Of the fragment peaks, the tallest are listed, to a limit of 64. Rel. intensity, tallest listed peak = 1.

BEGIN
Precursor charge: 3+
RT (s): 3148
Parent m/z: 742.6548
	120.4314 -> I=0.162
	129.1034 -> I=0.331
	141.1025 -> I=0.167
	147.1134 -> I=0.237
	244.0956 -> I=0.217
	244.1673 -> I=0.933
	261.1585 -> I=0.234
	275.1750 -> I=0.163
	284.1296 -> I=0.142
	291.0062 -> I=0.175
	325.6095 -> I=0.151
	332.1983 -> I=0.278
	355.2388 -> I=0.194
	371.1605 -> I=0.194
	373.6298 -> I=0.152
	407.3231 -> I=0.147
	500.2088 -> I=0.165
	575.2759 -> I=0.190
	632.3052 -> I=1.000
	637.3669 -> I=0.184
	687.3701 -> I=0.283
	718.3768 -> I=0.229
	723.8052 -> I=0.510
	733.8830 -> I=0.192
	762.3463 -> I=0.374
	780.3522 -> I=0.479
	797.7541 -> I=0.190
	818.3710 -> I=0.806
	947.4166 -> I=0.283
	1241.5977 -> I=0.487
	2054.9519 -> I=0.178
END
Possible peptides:
  VGPADDGPAPSGEEEGEGGGEAGGK [90%]
Molecular formula: C89H136N26O41
Theoretical neutral mass: 2224.9356 Da
Share of listed intensity explained: 54%
Bonds covered: 8 of 24
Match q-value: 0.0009
Protein match: General transcription factor 3C polypeptide 4 (GTF3C4, Q9UKN8)
Residues: 9-33
Precursor neutral mass: 2224.943 Da
Order not shown by the fragments: V1-A9, P10-E14, G16-E17, G19-E21
Annotated peaks: 129.1034 (a2) | 147.1134 (y1) | 244.0956 (internal GEG) | 261.1585 (y3) | 332.1983 (y4) | 371.1605 (internal PSGE) | 575.2759 (y7) | 632.3052 (y8) | 723.8052 (y16++) | 762.3463 (b9-H2O) | 780.3522 (b9) | 818.3710 (y10) | 947.4166 (y11)

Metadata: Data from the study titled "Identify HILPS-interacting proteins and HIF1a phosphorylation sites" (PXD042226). Species of origin: Homo sapiens. The sample: material: RNA pull-down eluate; treatment: bait: biotinylated sense HILPS RNA. The digesting enzyme was trypsin. MS/MS on Q Exactive, fragmentation by HCD.